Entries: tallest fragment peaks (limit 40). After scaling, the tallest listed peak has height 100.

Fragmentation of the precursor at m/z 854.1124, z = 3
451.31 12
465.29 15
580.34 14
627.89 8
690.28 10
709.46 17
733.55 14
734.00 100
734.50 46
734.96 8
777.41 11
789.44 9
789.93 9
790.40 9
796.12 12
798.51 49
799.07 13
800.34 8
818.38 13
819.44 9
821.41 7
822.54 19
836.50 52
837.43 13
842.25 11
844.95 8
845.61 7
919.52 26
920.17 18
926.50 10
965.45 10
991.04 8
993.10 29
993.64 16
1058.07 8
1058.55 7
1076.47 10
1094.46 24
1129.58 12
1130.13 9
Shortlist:
1. SSQGSEFLEEPDK(tmtpro)LEEK(tmtpro)	secure, 99%
Molecular formula: C99[13C]14H180N22[15N]4O40
Theoretical neutral mass: 2559.3201 Da
Precursor mass error: -1.9 ppm
Bond coverage: 12 of 16
From protein: ORC ubiquitin ligase 1 (OBI1, Q5W0B1)
Position in protein: 570-586
Observed mass: 2559.315 Da
Assignments:
- y1, 451.31
- y2, 580.34
- y5++, 627.89
- y3, 709.46
- y7++, 734.00
- y8++, 798.51
- b8-H2O, 818.38
- y4, 822.54
- b8, 836.50
- b8 13C, 837.43
- y10++, 919.52
- b14++, 926.50
- b9, 965.45
- b15++, 991.04
- y11++, 993.10
- y12++, 1058.07
- b10-H2O, 1076.47
- b10, 1094.46
- y14++, 1129.58

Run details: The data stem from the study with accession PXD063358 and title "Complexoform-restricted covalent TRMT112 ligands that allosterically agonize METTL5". Organism: Homo sapiens. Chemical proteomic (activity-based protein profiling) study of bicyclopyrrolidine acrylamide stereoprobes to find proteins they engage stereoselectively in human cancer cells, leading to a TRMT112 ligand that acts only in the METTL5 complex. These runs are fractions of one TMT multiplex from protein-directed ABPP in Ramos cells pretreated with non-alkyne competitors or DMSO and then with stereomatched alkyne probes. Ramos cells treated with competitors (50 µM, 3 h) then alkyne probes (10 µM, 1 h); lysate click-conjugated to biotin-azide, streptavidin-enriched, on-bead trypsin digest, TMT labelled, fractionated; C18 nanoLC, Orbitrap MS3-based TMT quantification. Sample conditions: strain: Ramos; material: cells; extract: streptavidin enrichment of probe-labelled proteins (protein-directed ABPP); method: TMT multiplex, MS3, Orbitrap; multiplexed conditions: DMSO or competitors FWG-1A, FWG-1B, FWG-2A, FWG-2B (50 µM, 3 h) followed by alkyne probes FWG-3A, FWG-3B, FWG-4A, FWG-4B (10 µM, 1 h); fraction: 03. The protease here was trypsin. Fragment ions were generated by CID. Low-resolution MS/MS; allow 0.5 m/z on fragment masses.